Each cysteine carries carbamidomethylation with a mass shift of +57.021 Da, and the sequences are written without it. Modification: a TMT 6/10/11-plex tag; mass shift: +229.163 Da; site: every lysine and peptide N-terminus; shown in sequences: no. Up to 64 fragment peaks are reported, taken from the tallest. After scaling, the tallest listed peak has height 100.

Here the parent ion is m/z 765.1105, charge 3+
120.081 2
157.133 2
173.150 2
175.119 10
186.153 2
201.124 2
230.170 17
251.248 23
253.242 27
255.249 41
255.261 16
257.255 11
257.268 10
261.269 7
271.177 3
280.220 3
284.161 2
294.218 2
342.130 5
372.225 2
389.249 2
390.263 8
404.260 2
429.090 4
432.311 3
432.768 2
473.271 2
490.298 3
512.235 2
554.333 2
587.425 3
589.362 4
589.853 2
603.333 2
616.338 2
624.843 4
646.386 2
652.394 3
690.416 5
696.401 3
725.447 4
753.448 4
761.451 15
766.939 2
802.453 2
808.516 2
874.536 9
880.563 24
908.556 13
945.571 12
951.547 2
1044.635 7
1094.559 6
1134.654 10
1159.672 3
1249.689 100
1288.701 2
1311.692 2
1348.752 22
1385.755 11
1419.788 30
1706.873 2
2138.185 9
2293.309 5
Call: KNDGQFTVIQLVGM[Oxidation]LR, probability 0.75
Peak assignments: 120.081 = Imm-F; 175.119 = y1; 230.170 = cleaved tag; 271.177 = y2-NH3; 294.218 = b1 2+; 587.425 = b1; 616.338 = b7-H2O 2+; 945.571 = y8; 1044.635 = y9; 1249.689 = b7; 1348.752 = b8; 1706.873 = y15; 2293.309 = p

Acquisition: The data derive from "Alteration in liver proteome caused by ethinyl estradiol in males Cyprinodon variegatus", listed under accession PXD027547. The biological source of the sample is Cyprinodon variegatus. The sample: run type: fraction series; material: liver; sex: male; TMT mix: 5 ethinyl estradiol 100 ng/L pools and 5 solvent control (DMSO) pools; time: 7 days exposure. Digested with trypsin. Instrument | LTQ Orbitrap Elite.